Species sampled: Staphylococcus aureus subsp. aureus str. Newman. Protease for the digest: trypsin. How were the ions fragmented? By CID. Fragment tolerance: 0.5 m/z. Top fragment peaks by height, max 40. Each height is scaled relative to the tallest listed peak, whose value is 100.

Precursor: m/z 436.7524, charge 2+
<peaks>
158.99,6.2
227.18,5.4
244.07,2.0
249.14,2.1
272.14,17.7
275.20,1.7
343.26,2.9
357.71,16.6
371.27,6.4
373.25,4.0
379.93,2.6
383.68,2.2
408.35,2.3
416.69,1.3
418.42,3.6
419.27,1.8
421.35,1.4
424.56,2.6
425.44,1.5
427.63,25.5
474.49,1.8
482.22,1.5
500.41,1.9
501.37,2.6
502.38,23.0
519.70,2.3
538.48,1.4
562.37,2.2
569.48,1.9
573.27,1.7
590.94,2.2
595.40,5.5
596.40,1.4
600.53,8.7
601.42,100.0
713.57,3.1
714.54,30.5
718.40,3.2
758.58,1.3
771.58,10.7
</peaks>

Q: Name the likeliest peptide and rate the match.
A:
1) TGIVEFAK(+8.01) (99%)

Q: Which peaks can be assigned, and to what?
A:
| m/z | ion |
|---|---|
| 158.99 | b2+ |
| 272.14 | b3+ |
| 343.26 | a4+ |
| 357.71 | y6++ |
| 371.27 | b4+ |
| 373.25 | y3+ |
| 427.63 | parent-H2O++ |
| 502.38 | y4+ |
| 601.42 | y5+ |
| 714.54 | y6+ |
| 718.40 | b7+ |
| 771.58 | y7+ |

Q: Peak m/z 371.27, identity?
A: Ion b4+ is the peak at m/z 371.27: the first 4 residues (TGIV), charge 1+.

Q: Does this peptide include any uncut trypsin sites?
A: Zero missed sites.

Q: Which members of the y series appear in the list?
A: y3, y4, y5, y6 and y7.

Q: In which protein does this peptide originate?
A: Bifunctional purine biosynthesis protein PurH (purH, A6QFT1), residues 12 to 19.